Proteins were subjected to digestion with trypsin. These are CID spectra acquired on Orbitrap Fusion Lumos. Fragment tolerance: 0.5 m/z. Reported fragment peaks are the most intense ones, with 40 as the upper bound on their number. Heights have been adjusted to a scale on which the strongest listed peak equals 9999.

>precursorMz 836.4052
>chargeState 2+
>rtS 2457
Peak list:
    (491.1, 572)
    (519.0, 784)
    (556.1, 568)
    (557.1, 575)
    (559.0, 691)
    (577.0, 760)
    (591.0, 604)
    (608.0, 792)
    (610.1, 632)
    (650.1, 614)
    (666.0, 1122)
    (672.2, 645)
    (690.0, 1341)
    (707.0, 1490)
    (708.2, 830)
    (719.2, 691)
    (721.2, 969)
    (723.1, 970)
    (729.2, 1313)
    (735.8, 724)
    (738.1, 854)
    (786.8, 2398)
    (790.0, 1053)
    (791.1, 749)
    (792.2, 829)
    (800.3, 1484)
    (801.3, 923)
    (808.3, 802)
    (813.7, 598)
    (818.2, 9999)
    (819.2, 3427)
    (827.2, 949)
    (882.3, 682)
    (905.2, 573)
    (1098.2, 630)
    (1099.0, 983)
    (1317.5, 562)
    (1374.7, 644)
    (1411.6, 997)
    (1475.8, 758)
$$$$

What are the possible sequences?
1. VPTGPTTLDAEVDDNK (confidence 99%)

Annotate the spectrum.
  786.8 y15^2+
  729.2 y14-H2O^2+
  790.0 y7
  1411.6 b14
  827.2 prec-H2O^2+
  738.1 y14^2+
  1475.8 y14
  719.2 y6
  882.3 b9
  1374.7 y13
  905.2 y8
  491.1 y4
  1317.5 y12

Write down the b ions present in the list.
b9 and b14.

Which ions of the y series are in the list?
y4, y6, y7, y8, y12, y13, y14 and y15.